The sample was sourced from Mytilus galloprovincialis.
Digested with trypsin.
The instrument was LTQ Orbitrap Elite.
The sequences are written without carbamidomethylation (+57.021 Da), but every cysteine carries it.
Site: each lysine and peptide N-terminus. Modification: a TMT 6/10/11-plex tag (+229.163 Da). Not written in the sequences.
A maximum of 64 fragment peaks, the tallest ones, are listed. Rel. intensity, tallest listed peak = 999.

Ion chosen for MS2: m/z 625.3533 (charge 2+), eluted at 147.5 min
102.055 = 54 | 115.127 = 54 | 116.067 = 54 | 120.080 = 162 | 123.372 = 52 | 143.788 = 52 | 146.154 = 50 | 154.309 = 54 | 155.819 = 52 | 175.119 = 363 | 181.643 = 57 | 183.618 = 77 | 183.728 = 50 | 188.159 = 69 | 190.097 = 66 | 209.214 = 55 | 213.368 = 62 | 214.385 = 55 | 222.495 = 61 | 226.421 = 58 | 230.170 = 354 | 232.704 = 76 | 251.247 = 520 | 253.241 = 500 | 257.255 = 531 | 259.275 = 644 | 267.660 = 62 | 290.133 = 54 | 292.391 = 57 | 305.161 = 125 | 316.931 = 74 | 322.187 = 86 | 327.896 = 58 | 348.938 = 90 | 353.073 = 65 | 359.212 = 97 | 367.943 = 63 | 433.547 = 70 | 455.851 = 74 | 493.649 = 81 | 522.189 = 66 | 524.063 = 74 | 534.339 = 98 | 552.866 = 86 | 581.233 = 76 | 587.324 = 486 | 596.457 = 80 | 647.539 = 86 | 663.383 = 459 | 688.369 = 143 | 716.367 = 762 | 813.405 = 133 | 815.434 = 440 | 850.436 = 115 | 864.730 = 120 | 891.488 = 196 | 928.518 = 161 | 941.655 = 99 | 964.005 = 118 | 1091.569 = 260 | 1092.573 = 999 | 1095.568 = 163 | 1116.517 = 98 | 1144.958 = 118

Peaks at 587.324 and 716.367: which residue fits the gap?
Delta = 129.043; match: glutamate (E) (residue mass 129.043).

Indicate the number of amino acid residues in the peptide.
The peptide has 8 residues.

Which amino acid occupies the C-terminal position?
The residue is arginine (R).

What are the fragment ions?
ion	m/z
Imm-E	102.055
Imm-F	120.080
y1	175.119
tag ion	230.170
y2-NH3	305.161
y2	322.187
b1	359.212
y4	534.339
b3	587.324
y5	663.383
a4	688.369
b4	716.367
b5	815.434
y7	891.488
b6	928.518

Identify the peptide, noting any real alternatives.
ELDEVLFR (prob. 0.99)

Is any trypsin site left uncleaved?
Missed cleavages: none.

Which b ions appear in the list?
b1, b3, b4, b5 and b6.

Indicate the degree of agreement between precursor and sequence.
The expected m/z is 625.3531, making the error +0.3 ppm.